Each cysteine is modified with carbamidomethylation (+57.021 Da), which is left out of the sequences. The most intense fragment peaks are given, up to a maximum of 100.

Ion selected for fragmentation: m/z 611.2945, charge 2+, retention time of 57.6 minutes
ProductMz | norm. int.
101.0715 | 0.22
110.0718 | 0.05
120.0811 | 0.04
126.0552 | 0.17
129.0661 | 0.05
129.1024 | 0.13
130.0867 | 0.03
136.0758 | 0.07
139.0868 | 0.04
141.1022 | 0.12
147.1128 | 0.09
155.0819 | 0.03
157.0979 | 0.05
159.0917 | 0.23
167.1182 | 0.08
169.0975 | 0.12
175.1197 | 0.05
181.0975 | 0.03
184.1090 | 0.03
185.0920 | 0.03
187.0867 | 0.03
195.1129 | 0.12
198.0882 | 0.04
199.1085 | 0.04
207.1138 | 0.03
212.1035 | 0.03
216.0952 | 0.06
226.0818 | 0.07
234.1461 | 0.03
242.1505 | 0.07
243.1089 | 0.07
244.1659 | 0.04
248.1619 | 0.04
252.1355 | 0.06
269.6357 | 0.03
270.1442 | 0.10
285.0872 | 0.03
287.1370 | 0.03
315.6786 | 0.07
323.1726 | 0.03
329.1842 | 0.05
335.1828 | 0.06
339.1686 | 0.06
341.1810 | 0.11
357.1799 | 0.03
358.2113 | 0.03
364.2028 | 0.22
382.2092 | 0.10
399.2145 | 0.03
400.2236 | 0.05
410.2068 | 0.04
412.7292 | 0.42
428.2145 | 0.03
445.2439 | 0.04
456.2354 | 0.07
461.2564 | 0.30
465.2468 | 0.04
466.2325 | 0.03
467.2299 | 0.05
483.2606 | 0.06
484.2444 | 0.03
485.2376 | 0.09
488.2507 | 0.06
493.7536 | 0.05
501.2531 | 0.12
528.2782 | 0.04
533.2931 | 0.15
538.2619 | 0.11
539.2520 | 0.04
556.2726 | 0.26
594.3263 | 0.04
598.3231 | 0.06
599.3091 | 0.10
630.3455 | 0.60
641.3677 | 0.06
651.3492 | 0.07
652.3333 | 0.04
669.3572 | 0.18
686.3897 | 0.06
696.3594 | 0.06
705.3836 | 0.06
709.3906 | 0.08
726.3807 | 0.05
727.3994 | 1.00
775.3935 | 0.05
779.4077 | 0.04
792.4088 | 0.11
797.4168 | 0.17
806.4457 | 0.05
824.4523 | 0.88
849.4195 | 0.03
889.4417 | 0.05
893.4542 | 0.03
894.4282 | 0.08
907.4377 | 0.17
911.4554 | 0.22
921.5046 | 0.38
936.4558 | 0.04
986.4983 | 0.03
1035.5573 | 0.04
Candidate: AGWDSTNETIK, probable, 90%
Modifications: none
Share of listed intensity explained: 12%
Bonds covered: 5 of 10
Neutral mass: 1220.574 Da
Fragment matches:
147.1128,y1+
705.3836,y6+
792.4088,y7+
907.4377,y8+
129.0661,b2+
129.1024,y1-H2O+
130.0867,y1-NH3+
538.2619,y9-H2O++
101.0715,a2+
159.0917,immonium W

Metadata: Proteins were cut into peptides with trypsin. Tandem mass spectra were obtained by HCD.